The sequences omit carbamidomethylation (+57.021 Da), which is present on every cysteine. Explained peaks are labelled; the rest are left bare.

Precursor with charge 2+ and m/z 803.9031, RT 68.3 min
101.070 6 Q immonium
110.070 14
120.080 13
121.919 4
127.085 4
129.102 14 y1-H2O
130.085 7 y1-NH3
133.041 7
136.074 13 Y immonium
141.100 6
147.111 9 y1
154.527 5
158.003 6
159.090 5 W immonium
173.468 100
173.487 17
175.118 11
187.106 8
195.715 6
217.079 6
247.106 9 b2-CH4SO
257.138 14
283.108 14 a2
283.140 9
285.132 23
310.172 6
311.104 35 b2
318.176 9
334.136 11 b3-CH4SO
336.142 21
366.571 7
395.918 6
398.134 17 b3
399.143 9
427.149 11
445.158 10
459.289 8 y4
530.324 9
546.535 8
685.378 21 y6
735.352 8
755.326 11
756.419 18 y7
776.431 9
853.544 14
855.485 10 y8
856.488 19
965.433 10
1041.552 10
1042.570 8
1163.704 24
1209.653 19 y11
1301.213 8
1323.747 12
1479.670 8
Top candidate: M[Oxidation]YSPAWVAPEALQK, very high, 99%
Calculated monoisotopic mass: 1605.7861 Da
Mass error: +3.4 ppm
Bonds covered: 7 of 13
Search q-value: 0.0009
Precursor neutral mass: 1605.792 Da

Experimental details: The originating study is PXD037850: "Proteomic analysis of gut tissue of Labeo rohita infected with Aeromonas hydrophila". Sample source (organism): Labeo rohita. Sample details: material: intestine tissue; treatment: vehicle (PBS injection); time: 48 hours post infection. Cleavage enzyme: trypsin. Acquired on Orbitrap Fusion with HCD.